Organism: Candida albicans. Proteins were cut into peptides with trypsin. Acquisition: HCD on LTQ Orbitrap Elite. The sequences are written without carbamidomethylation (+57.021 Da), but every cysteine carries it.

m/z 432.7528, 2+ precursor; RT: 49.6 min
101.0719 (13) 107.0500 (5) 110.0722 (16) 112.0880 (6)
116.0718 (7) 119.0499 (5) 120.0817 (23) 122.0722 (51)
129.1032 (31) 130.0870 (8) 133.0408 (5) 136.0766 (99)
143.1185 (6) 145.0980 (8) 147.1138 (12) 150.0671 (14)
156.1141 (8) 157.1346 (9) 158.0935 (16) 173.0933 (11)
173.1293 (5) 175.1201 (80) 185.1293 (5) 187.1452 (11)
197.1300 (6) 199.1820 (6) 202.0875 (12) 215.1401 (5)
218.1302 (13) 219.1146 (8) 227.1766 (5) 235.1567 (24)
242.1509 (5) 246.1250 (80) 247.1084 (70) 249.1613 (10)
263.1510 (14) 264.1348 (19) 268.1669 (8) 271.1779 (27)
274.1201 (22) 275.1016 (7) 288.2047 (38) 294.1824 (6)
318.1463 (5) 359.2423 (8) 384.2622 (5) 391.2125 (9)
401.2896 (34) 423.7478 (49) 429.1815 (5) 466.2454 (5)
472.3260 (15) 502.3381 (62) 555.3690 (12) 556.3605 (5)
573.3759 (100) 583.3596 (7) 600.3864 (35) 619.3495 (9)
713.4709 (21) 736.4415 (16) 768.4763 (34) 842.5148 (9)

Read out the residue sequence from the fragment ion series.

With a charge of 2+, the precursor at m/z 432.7528 amounts to 863.491 Da as a neutral molecule.

Take water plus a proton (19.018) as the start and read the y series from the C-terminus:
y1 175.1201: +156.1023 = R
y2 288.2047: +113.0846 = L/I
y3 401.2896: +113.0849 = L/I
y4 502.3381: +101.0485 = T
y5 573.3759: +71.0378 = A
y6 736.4415: +163.0656 = Y
Last y ion to MH+: 128.06 = Q

matched_peptide = QYATILR; calculated_mass = 863.487 Da. Telling L from I takes more than these masses.

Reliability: 0.99
Identified fragments:
- 101.0719: a_1
- 112.0880: Imm-R-NH3
- 136.0766: Imm-Y
- 145.0980: int AT-CO
- 158.0935: y_1-NH3
- 173.0933: int AT
- 175.1201: y_1
- 187.1452: int TI-CO
- 197.1300: int TI-H2O
- 199.1820: int IL-CO
- 215.1401: int TI
- 227.1766: int IL
- 264.1348: a_2
- 271.1779: y_2-NH3
- 274.1201: b_2-H2O
- 275.1016: b_2-NH3
- 288.2047: y_2
- 384.2622: y_3-NH3
- 401.2896: y_3
- 423.7478: prec-H2O++
- 502.3381: y_4
- 555.3690: y_5-H2O
- 573.3759: y_5
- 736.4415: y_6